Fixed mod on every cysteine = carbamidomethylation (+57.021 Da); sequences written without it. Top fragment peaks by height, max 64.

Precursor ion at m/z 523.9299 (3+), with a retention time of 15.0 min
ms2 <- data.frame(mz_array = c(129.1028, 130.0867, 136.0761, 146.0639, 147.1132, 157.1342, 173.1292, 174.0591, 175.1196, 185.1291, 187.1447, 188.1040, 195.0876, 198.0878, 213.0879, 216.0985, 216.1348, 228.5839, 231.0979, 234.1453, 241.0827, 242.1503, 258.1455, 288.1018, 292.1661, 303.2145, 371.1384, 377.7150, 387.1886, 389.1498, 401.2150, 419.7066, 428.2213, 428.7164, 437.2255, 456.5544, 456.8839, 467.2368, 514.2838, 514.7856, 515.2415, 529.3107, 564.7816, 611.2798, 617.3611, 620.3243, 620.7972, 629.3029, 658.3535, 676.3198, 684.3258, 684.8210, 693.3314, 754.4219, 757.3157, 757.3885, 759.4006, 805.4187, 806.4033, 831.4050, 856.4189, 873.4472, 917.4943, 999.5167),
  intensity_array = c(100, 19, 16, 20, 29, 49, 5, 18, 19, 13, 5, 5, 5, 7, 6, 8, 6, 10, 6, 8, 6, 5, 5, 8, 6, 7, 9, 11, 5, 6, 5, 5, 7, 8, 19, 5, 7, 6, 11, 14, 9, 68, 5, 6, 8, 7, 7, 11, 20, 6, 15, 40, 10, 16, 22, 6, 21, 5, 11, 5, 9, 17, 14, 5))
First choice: ALQEEELHSKEEK (99%)
Mods: none | Chemical formula: C66H108N18O26 | Calculated mass: 1568.7682 Da | Intensity explained: 38% | Bonds covered: 7 of 12 | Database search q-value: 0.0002 | Species: Homo sapiens | Observed mass: 1568.768 Da | Order not shown by the fragments: A1-L2, E6-L7, S9-E12
Peaks accounted for: y1-H2O 129.10 | y1-NH3 130.09 | y1 147.11 | a2 157.13 | b2 185.13 | y2-H2O 258.15 | y3-H2O 387.19 | y9++ 564.78 | y5 620.32 | y10++ 629.30 | y11-H2O++ 684.33 | y11-NH3++ 684.82 | y11++ 693.33 | y6 757.39 | y8 999.52

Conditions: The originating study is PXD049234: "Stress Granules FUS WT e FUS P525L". The biological source of the sample is Homo sapiens. Conditions of this sample: material: stress granule immunoprecipitate; genotype: FUS wild type; treatment: anti-GFP pull-down (GFP-G3BP1); stress: sodium arsenite 0.5 mM. The proteins had been digested by trypsin. Spectra were recorded on Orbitrap Exploris 480 using HCD fragmentation.